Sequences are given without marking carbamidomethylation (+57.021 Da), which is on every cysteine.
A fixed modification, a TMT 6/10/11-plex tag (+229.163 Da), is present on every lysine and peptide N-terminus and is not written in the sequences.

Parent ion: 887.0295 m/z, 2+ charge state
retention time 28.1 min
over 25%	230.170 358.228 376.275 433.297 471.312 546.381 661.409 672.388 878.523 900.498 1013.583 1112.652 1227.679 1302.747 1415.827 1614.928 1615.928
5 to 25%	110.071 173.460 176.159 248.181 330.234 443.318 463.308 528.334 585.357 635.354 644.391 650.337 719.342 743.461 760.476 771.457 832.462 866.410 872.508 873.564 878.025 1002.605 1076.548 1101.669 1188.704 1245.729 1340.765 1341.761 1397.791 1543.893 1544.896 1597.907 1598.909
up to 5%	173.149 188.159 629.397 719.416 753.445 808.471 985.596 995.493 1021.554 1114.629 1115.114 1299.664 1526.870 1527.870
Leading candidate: QLGGSVELVDIGK (firm, 99%)
Modifications: only the fixed ones
Calculated monoisotopic mass: 1772.0449 Da
Mass error: -0.3 ppm
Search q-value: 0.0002
Protein match: Cytosolic non-specific dipeptidase (CNDP2, Q96KP4)
Protein positions: 54-66
Precursor neutral mass: 1772.044 Da
What each peak is:
y3 546.38
b1 358.23
b10 1227.68
tag ion 230.17
y2 433.30
y4 661.41
b7 900.50
b2 471.31
y11 1302.75
precursor-NH3 2+ 878.52
y12 1415.83
b8 1013.58
b9 1112.65
y1 376.28
b5 672.39
y6 873.56
y5 760.48
b6 771.46
a1 330.23
precursor-H2O 2+ 878.03
y7 1002.61
b3 528.33
b11 isotope 1341.76
b11 1340.77
b4 585.36
y10 1245.73
y8 1101.67
a2 443.32
a5 644.39
y9 1188.70
a6 743.46
b12 1397.79
a7 872.51
b6-H2O 753.45

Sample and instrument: Species sampled: Homo sapiens. The sample: material: sperm from semen; clinical group: normal. Protein cleavage by trypsin. The peptide ions were fragmented by HCD; the mass spectrometer was Orbitrap Fusion.